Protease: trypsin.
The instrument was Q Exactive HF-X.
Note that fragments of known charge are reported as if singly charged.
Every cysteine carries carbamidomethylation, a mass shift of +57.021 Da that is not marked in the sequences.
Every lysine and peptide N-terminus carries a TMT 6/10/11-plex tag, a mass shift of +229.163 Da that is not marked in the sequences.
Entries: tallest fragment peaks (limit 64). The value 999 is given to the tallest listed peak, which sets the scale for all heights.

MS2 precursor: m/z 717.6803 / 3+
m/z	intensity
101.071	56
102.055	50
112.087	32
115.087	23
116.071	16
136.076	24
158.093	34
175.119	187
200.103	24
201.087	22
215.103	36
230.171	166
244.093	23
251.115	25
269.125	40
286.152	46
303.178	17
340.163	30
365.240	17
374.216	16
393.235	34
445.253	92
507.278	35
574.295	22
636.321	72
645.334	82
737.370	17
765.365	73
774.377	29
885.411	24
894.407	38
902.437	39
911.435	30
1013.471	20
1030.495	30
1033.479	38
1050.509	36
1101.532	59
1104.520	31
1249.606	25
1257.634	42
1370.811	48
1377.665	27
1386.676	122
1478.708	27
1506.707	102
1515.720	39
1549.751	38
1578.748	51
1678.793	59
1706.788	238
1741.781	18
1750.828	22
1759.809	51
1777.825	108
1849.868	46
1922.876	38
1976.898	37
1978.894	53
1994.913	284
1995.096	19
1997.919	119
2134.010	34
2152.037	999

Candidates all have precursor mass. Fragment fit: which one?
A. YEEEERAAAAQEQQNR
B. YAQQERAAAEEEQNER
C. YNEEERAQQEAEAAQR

Candidate C, YNEEERAQQEAEAAQR.

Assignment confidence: 0.99
Fragment matches: 101.071 -> imm. Q, 102.055 -> imm. E, 112.087 -> imm. R-NH3, 136.076 -> imm. Y, 158.093 -> y1-NH3, 175.119 -> y1, 200.103 -> internal AQ, 201.087 -> internal EA, 230.171 -> whole tag, 244.093 -> internal NE, 286.152 -> y2-NH3, 303.178 -> y2, 365.240 -> a1, 374.216 -> y3, 393.235 -> b1, 445.253 -> y4, 507.278 -> b2, 574.295 -> y5, 636.321 -> b3, 645.334 -> y6, 737.370 -> a4, 765.365 -> b4, 774.377 -> y7, 885.411 -> y8-NH3, 894.407 -> b5, 902.437 -> y8, 1013.471 -> y9-NH3, 1030.495 -> y9, 1033.479 -> b6-NH3, 1050.509 -> b6, 1101.532 -> y10, 1104.520 -> b7-NH3, 1249.606 -> b8, 1257.634 -> y11, 1377.665 -> b9, 1386.676 -> y12, 1478.708 -> a10, 1506.707 -> b10, 1515.720 -> y13, 1678.793 -> a12, 1706.788 -> b12, 1741.781 -> y15-NH3, 1759.809 -> b13-H2O, 1777.825 -> b13